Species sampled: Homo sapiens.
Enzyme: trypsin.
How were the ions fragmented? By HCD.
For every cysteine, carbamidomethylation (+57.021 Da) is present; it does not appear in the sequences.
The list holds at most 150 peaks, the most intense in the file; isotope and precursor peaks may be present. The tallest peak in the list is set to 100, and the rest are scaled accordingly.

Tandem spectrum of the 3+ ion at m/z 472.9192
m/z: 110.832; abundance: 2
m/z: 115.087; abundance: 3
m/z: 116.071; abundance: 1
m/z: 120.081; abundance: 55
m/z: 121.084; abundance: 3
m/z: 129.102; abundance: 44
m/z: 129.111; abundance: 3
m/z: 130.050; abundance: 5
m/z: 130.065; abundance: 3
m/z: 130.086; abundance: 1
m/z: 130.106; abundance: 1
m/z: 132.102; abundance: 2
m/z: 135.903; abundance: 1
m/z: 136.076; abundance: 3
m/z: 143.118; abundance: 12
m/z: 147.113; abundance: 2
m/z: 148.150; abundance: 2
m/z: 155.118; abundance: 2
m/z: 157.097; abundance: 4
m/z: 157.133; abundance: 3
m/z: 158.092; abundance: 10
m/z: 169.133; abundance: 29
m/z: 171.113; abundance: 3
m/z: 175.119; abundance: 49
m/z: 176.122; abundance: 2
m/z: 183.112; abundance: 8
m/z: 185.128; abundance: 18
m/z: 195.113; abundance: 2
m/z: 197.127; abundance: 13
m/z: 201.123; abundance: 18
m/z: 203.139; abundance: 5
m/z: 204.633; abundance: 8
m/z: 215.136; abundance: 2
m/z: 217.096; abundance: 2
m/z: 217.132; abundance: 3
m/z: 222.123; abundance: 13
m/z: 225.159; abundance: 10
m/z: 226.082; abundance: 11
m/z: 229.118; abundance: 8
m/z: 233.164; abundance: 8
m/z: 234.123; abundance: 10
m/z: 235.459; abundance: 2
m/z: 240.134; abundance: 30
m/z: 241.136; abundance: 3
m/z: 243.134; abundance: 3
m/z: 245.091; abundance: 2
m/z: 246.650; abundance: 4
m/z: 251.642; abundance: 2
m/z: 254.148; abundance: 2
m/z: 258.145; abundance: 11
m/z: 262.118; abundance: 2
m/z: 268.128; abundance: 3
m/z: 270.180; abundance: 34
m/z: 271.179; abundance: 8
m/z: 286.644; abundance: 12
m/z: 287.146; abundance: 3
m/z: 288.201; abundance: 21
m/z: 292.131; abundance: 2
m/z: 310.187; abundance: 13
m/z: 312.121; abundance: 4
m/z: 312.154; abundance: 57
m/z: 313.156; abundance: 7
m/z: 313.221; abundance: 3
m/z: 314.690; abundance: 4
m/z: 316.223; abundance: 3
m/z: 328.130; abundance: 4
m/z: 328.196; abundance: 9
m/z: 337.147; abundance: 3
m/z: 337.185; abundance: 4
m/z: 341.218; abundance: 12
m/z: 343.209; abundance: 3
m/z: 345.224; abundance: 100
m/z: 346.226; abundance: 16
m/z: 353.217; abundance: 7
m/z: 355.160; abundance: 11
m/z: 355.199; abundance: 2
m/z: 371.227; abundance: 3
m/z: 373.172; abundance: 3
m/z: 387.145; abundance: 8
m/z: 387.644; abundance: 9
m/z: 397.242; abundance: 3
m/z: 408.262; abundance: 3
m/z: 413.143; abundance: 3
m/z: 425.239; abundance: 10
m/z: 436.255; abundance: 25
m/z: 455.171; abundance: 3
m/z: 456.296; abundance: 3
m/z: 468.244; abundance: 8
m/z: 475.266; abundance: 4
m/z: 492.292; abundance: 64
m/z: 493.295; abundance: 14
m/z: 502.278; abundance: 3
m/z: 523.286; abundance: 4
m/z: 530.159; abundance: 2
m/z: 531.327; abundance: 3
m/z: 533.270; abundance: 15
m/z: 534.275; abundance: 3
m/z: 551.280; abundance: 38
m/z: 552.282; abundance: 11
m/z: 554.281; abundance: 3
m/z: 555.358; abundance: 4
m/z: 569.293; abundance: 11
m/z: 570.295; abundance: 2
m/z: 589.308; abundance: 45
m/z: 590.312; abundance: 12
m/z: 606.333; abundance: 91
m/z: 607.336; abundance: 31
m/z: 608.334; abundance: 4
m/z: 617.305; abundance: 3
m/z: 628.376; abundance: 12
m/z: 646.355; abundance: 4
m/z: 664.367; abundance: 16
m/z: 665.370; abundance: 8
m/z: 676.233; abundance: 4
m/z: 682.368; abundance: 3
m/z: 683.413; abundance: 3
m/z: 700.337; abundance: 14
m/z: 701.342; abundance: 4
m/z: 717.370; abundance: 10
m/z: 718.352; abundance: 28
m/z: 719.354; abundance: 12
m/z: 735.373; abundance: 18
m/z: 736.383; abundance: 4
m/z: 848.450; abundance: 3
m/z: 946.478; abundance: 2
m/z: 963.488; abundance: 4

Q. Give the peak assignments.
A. y1 +R = 175.119 | y2 +L = 288.201 | y3 +G = 345.224 | y4 +F = 492.292 | y4++ = 246.650 | y5 +N = 606.333 | y6 +Q[Deamidated] = 735.373 | y7 +L = 848.450 | y8 +D = 963.488 | b2 +EK = 258.145 | b3 +P = 355.199 | b5 +VD = 569.293 | b6 +L = 682.368 | y1-NH3 = 158.092 | y2-NH3 = 271.179 | y3-NH3 = 328.196 | y4-NH3 = 475.266 | y5-NH3 = 589.308 | y6-NH3 = 718.352 | b2-H2O = 240.134 | b3-H2O = 337.185 | b4-H2O = 436.255 | b5-H2O = 551.280 | b6-H2O = 664.367 | internal-GL-CO = 143.118 | internal-PV-CO = 169.133 | internal-GL = 171.113 | internal-PV = 197.127 | internal-DL-CO = 201.123 | internal-LQ[Deamidated]-CO = 215.136 | internal-DL = 229.118 | internal-NF-CO = 234.123 | internal-LQ[Deamidated] = 243.134 | internal-NF = 262.118 | internal-PVD = 312.154 | internal-PVDL = 425.239 | internal-PVDLQ[Deamidated] = 554.281 | immonium F = 120.081 | immonium F iso1 = 121.084 | y1 iso1 = 176.122 | b2-H2O iso1 = 241.136 | internal-PVD iso1 = 313.156 | y3 iso1 = 346.226 | y4 iso1 = 493.295 | b5-H2O iso1 = 552.282 | b5 iso1 = 570.295 | y5-NH3 iso1 = 590.312 | y5 iso1 = 607.336 | y5 iso2 = 608.334 | b6-H2O iso1 = 665.370 | y6-NH3 iso1 = 719.354 | y6 iso1 = 736.383

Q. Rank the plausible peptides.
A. {"EKPVDLQ[Deamidated]NFGLR": "very high, 98%"}

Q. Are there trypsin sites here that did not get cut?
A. None present.

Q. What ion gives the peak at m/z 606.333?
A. The peak at m/z 606.333 is y5: the last 5 residues (NFGLR), charge 1+.

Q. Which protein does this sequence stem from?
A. SWI/SNF complex subunit SMARCC1 (SMARCC1, Q92922), residues 591 to 602.

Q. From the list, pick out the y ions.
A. y1, y2, y3, y4, y5, y6, y7 and y8.